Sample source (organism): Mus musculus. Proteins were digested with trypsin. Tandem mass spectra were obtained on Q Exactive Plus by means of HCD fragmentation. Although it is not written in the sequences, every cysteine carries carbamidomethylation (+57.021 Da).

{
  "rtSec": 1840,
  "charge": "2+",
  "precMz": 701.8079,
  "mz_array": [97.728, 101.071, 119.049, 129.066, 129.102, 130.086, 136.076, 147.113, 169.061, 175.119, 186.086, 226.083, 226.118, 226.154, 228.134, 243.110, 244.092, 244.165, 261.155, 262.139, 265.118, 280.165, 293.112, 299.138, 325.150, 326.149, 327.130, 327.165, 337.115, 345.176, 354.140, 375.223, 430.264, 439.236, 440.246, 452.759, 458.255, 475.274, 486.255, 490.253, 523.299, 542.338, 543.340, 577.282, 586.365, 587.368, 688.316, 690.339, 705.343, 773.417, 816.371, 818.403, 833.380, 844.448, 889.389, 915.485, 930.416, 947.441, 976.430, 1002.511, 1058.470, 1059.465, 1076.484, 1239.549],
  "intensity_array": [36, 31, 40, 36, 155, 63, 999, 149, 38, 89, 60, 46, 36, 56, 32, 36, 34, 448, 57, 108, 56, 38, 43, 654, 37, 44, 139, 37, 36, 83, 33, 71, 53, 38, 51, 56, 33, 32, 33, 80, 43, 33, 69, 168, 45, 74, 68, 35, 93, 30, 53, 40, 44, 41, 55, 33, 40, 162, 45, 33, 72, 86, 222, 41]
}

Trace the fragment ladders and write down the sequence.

Charge 2+ and m/z 701.8079 put the neutral mass of the precursor at 1401.601 Da.

For the y series, read from the C-terminus and start from water plus a proton (19.018):
y1 147.113: +128.095 = K
y2 262.139: +115.026 = D
y3 375.223: +113.084 = L/I
y4 490.253: +115.030 = D
y5 577.282: +87.029 = S
y6 705.343: +128.061 = Q
y8 947.441: +242.098 = a gap, perhaps N + Q
y9 1076.484: +129.043 = E
y10 1239.549: +163.065 = Y
MH+ exceeds the last y ion by 163.06, corresponding to Y

The steps fix YYE[gap 242.098]QSDLDK, where a mass stands for residues that they leave open. Read L as L or I.

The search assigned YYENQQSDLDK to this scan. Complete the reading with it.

242.098 Da is NQ, whose residues add up to 242.102.
The whole peptide comes to 1401.605 Da, against 1401.601 measured.

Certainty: 99%
Ions assigned: 147.113 -> y1, 262.139 -> y2, 375.223 -> y3, 490.253 -> y4, 577.282 -> y5, 705.343 -> y6, 947.441 -> y8, 1076.484 -> y9, 1239.549 -> y10, 327.130 -> b2, 129.102 -> y1-H2O, 130.086 -> y1-NH3, 688.316 -> y6-NH3, 816.371 -> y7-NH3, 930.416 -> y8-NH3, 1058.470 -> y9-H2O, 1059.465 -> y9-NH3, 299.138 -> a2, 226.083 -> int. EN-H2O, 243.110 -> int. NQ, 244.092 -> int. EN, 265.118 -> int. YE-CO, 293.112 -> int. YE, 101.071 -> Imm-Q, 136.076 -> Imm-Y